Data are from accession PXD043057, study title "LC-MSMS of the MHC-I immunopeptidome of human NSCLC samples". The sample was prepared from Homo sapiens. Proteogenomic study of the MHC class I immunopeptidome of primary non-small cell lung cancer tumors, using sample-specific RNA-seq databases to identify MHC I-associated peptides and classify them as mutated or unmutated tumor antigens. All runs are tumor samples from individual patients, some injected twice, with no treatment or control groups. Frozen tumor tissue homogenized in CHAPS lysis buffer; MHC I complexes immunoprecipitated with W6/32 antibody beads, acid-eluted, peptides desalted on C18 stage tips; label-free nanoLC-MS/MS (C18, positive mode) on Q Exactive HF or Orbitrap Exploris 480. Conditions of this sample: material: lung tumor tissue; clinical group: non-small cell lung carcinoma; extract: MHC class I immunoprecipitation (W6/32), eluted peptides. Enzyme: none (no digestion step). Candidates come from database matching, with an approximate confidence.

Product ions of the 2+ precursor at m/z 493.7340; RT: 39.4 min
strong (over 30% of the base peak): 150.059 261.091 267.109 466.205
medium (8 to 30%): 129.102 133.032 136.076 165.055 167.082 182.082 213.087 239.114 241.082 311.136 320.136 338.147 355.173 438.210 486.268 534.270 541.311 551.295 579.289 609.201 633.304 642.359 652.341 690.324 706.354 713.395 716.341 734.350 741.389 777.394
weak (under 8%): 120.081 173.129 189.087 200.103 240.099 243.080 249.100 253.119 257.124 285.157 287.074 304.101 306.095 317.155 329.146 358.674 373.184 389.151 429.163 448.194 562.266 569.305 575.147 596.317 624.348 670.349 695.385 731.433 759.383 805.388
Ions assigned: y1 = 182.082; y2 = 253.119; b3 = 373.184; b4 = 486.268; b5 = 633.304; b5²⁺ = 317.155; b6 = 734.350; b7 = 805.388; b3-H2O = 355.173; b5-CH4SO = 569.305; b6-CH4SO = 670.349; b6-H2O = 716.341; b6-H2O²⁺ = 358.674; b7-CH4SO = 741.389; a2 = 189.087; a6 = 706.354; a7 = 777.394; Imm-Y = 136.076
ID: SERLM[Oxidation]TAY (99%)
Modified residues: oxidation on M5
Calculated monoisotopic mass: 985.4539 Da
Mass error: -0.4 ppm
Share of listed intensity explained: 26%
Cleavages seen: 5 of 7
Taxon: Homo sapiens
Observed mass: 985.453 Da
Residues whose order the peaks leave open: S1-R3